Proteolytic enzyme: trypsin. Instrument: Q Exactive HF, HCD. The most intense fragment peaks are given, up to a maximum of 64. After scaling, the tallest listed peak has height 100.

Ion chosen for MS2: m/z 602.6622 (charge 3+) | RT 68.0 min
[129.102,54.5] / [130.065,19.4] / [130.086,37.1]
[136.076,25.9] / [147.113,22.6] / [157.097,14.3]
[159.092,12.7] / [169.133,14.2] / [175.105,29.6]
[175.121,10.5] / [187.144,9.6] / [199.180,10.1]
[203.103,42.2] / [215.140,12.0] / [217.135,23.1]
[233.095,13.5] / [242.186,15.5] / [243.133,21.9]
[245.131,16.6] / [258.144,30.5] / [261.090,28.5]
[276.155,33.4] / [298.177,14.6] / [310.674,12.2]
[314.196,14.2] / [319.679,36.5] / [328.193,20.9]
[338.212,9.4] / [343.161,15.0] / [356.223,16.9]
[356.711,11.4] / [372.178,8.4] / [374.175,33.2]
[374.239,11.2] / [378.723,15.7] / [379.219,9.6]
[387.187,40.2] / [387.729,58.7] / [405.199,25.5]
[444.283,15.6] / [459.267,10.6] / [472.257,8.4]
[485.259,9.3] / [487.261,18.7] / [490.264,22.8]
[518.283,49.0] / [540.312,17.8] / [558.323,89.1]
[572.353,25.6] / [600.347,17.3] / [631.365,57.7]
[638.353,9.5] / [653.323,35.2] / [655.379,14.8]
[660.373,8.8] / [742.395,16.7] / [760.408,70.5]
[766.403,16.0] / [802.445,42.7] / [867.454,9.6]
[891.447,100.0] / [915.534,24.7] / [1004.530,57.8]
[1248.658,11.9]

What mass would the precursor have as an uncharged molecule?
Neutral mass = 3 × (m/z − 1.00728) = 1804.965 Da.

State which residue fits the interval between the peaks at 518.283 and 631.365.
Gap of 113.082 observed, consistent with residue mass 113.084 for leucine or isoleucine (L/I).

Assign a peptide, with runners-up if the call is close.
TTIKNPFLMELLEEK [0.99]

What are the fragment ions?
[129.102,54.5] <y1-H2O+> / [130.065,19.4] <unknown> / [130.086,37.1] <y1-NH3+>
[136.076,25.9] <unknown> / [147.113,22.6] <y1+> / [157.097,14.3] <unknown>
[159.092,12.7] <unknown> / [169.133,14.2] <unknown> / [175.105,29.6] <a2+>
[175.121,10.5] <unknown> / [187.144,9.6] <int. TI-CO> / [199.180,10.1] <unknown>
[203.103,42.2] <b2+> / [215.140,12.0] <int. TI> / [217.135,23.1] <int. LM-CO>
[233.095,13.5] <int. ME-CO> / [242.186,15.5] <int. IK> / [243.133,21.9] <int. EL>
[245.131,16.6] <int. LM> / [258.144,30.5] <y2-H2O+> / [261.090,28.5] <int. ME>
[276.155,33.4] <y2+> / [298.177,14.6] <b3-H2O+> / [310.674,12.2] <unknown>
[314.196,14.2] <unknown> / [319.679,36.5] <b6-NH3++> / [328.193,20.9] <b6++>
[338.212,9.4] <unknown> / [343.161,15.0] <unknown> / [356.223,16.9] <unknown>
[356.711,11.4] <unknown> / [372.178,8.4] <int. LEE> / [374.175,33.2] <int. LME>
[374.239,11.2] <unknown> / [378.723,15.7] <unknown> / [379.219,9.6] <unknown>
[387.187,40.2] <y3-H2O+> / [387.729,58.7] <unknown> / [405.199,25.5] <y3+>
[444.283,15.6] <b4+> / [459.267,10.6] <unknown> / [472.257,8.4] <int. NPFL>
[485.259,9.3] <int. ELLE> / [487.261,18.7] <int. LMEL> / [490.264,22.8] <unknown>
[518.283,49.0] <y4+> / [540.312,17.8] <b5-H2O+> / [558.323,89.1] <b5+>
[572.353,25.6] <unknown> / [600.347,17.3] <unknown> / [631.365,57.7] <y5+>
[638.353,9.5] <b6-NH3+> / [653.323,35.2] <unknown> / [655.379,14.8] <b6+>
[660.373,8.8] <unknown> / [742.395,16.7] <y6-H2O+> / [760.408,70.5] <y6+>
[766.403,16.0] <unknown> / [802.445,42.7] <b7+> / [867.454,9.6] <unknown>
[891.447,100.0] <y7+> / [915.534,24.7] <b8+> / [1004.530,57.8] <y8+>
[1248.658,11.9] <y10+>

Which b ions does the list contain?
b2, b4, b5, b6, b7 and b8.

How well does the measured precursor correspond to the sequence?
Computed m/z 602.6621, giving +0.2 ppm error.